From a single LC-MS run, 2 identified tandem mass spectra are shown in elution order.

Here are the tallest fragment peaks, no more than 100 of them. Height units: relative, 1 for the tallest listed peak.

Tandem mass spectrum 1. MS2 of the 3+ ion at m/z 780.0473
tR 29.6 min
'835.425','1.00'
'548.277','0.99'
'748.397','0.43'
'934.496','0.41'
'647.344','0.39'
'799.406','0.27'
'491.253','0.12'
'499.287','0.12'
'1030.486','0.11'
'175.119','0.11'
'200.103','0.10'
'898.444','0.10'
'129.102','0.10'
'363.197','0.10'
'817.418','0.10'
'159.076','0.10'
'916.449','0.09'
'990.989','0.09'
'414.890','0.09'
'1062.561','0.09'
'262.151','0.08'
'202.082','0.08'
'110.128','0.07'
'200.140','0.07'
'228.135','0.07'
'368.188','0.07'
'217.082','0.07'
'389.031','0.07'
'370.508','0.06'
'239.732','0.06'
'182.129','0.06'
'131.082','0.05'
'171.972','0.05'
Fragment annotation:
175.119 → y1
262.151 → y2
363.197 → y3
491.253 → y4
548.277 → y5
647.344 → y6
748.397 → y7
835.425 → y8
934.496 → y9
1062.561 → y10
499.287 → b5
916.449 → b9
1030.486 → b10
817.418 → y8-H2O
898.444 → b9-H2O
131.082 → internal SA-CO
159.076 → internal SA
200.103 → internal AQ
200.140 → internal QV-CO
202.082 → internal NS
217.082 → internal TD
228.135 → internal QV
Rank 1: KGALETDNSNSSAQVSTVGQTSR as its M+1 isotope
Probability correct: 0.90

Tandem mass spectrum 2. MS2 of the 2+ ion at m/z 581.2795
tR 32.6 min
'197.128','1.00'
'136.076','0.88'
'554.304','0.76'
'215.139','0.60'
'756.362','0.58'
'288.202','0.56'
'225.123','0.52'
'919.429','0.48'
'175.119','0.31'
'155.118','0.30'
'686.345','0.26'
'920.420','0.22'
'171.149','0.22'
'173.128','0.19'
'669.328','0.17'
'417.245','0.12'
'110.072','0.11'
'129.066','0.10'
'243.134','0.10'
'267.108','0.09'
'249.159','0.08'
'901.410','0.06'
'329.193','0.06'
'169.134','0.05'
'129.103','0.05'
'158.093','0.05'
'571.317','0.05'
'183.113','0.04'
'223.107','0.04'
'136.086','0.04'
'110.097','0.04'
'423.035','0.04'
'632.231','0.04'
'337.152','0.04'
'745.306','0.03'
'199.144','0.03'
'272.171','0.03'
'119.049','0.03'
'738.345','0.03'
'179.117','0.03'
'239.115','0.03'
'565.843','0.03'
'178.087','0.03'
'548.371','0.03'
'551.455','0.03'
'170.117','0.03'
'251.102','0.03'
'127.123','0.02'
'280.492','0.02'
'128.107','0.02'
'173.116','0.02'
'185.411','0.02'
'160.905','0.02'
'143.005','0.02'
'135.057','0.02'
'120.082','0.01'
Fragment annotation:
175.119 → y1
288.202 → y2
417.245 → y3
554.304 → y4
669.328 → y5
756.362 → y6
919.429 → y7
243.134 → b2
158.093 → y1-NH3
738.345 → y6-H2O
901.410 → y7-H2O
225.123 → b2-H2O
215.139 → a2
223.107 → internal YS-CO
239.115 → internal HE-CO
251.102 → internal YS
267.108 → internal HE
110.072 → imm(H)
136.076 → imm(Y)
Rank 1: [Acetyl]-SLYSDHELR
Probability correct: 0.99

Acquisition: The origin of the sample is Homo sapiens. Peptides were produced with trypsin as the protease. Fragmentation = HCD.